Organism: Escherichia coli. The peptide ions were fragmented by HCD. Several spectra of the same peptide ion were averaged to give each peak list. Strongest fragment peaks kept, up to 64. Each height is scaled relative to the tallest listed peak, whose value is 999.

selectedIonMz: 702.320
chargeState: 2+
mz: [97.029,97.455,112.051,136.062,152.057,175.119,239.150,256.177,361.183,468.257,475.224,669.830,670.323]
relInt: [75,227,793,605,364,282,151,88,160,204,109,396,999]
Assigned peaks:
y1+	175.119
b2-NH3+	239.150
b2+	256.177
y3+	361.183
b4+	468.257
precursor-CH4SO++	670.323
Possible peptides:
* VRPDM[Oxidation]AQNN[Deamidated]ADR - 0.55
* VRPDM[Oxidation]AQN[Deamidated]NADR - 0.35
Protein match: Antigen 43 (flu, P39180)
Protein positions: 615-626
Organism: Escherichia coli